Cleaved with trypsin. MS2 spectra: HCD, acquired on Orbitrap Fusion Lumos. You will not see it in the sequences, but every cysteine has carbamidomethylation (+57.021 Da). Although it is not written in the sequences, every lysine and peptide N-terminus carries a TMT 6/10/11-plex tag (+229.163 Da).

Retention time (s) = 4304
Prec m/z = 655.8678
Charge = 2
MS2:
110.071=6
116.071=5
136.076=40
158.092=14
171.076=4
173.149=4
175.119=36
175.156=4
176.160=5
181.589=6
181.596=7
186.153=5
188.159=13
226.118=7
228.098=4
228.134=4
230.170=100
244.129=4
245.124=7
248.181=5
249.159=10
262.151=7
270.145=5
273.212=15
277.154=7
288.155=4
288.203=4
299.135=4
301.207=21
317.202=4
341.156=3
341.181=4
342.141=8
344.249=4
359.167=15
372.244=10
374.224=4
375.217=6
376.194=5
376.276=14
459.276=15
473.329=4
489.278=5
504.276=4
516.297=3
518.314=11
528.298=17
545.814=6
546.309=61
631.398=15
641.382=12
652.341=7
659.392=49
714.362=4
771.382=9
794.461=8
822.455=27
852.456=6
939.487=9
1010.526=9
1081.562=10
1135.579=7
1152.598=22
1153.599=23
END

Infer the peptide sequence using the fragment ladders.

The neutral mass calculated from the precursor m/z 655.8678 and charge 2+ is 1309.721 Da.

Series: y; read from: C-terminus; start: water plus a proton (19.018):
y1 175.119: +156.101 = R
y2 262.151: +87.032 = S
y3 376.194: +114.043 = N
y4 489.278: +113.084 = L/I
y5 652.341: +163.063 = Y
y7 852.456: +200.115 = a gap consistent with L/I + S, or T + V
y8 939.487: +87.031 = S
y9 1010.526: +71.039 = A
Beyond the last y ion, up to the whole peptide (MH+): 300.20 = A with the terminal +229.16

b ions in order from the N-terminus, measured from a proton (1.007):
b1 301.207: +300.200 = A with the terminal +229.16
b2 372.244: +71.037 = A
b3 459.276: +87.032 = S
b4 546.309: +87.033 = S
b5 659.392: +113.083 = L/I
b6 822.455: +163.063 = Y

Record: peptide AASSIYINSR, matched; mass 1309.719 Da, calculated. Note that the steps do not separate L from I.

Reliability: confident, 99%
Labelled peaks:
- 175.119: y1
- 262.151: y2
- 376.194: y3
- 489.278: y4
- 652.341: y5
- 852.456: y7
- 939.487: y8
- 1010.526: y9
- 301.207: b1
- 372.244: b2
- 459.276: b3
- 546.309: b4
- 659.392: b5
- 822.455: b6
- 158.092: y1-NH3
- 245.124: y2-NH3
- 359.167: y3-NH3
- 528.298: b4-H2O
- 641.382: b5-H2O
- 273.212: a1
- 344.249: a2
- 518.314: a4
- 631.398: a5
- 794.461: a6
- 228.134: IN internal
- 249.159: IY-CO internal
- 270.145: SSI-H2O internal
- 277.154: IY internal
- 288.155: SSI internal
- 136.076: Y immonium
- 230.170: tag ion